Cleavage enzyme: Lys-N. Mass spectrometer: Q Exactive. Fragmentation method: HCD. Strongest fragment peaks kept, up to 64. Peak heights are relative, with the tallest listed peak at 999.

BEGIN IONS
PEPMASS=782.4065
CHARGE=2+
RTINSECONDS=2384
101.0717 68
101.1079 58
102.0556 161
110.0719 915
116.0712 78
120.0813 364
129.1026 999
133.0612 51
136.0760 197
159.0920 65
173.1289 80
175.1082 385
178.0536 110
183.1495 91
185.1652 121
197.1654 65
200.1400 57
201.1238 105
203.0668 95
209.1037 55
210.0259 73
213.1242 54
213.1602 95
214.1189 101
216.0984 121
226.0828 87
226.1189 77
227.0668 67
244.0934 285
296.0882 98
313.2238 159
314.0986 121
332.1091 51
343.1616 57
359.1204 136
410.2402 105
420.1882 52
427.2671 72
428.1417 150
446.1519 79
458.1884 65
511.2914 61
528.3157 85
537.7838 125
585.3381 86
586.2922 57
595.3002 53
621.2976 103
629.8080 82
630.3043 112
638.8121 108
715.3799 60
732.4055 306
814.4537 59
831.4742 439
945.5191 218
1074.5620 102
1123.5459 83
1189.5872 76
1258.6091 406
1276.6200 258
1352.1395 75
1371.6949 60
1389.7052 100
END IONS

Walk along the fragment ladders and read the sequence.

Since the precursor at m/z 782.4065 has charge 2+, its neutral mass is 1562.798 Da.

b series, N-terminal residue first, counted from a proton (1.007):
b2 200.1400: +199.1327 = a gap that could be A + K
b3 313.2238: +113.0838 = L/I
b4 427.2671: +114.0433 = N
b5 528.3157: +101.0486 = T
b6 585.3381: +57.0224 = G
b7 732.4055: +147.0674 = F
b8 831.4742: +99.0687 = V
b9 945.5191: +114.0449 = N
b10 1074.5620: +129.0429 = E
b11 1189.5872: +115.0252 = D
b12 1276.6200: +87.0328 = S
b13 1389.7052: +113.0852 = L/I
Remainder from the last b ion to MH+ minus water: 156.09 = a gap that could be R, or G + V

The steps fix <gap 199.1327>LNTGFVNEDSL<gap 156.09>, where a mass stands for residues that they leave open. L = Leu or Ile.

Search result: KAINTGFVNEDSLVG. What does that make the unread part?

199.1327 = KA (calculated 199.132)
156.09 = VG (calculated 156.090)
The peptide's calculated mass is 1562.794 Da.

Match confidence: confident, 99%
Ion assignments: 101.1079 (a1), 102.0556 (imm(E)), 120.0813 (imm(F)), 173.1289 (internal-SL-CO), 175.1082 (y2), 185.1652 (internal-LV-CO), 200.1400 (b2), 201.1238 (internal-SL), 203.0668 (internal-DS), 213.1602 (internal-LV), 214.1189 (internal-VN), 216.0984 (internal-NT), 226.0828 (internal-NE-H2O), 244.0934 (internal-NE), 313.2238 (b3), 314.0986 (internal-EDS-H2O), 332.1091 (internal-EDS), 343.1616 (internal-VNE), 359.1204 (internal-NED), 410.2402 (b4-NH3), 420.1882 (internal-NTGF), 427.2671 (b4), 446.1519 (internal-NEDS), 458.1884 (internal-VNED), 511.2914 (b5-NH3), 528.3157 (b5), 537.7838 (b10^2), 585.3381 (b6), 586.2922 (b11-H2O^2), 595.3002 (b11^2), 629.8080 (b12-H2O^2), 630.3043 (b12-NH3^2), 638.8121 (b12^2), 715.3799 (b7-NH3), 732.4055 (b7), 814.4537 (b8-NH3), 831.4742 (b8), 945.5191 (b9), 1074.5620 (b10), 1189.5872 (b11), 1258.6091 (b12-H2O), 1276.6200 (b12), 1371.6949 (b13-H2O), 1389.7052 (b13)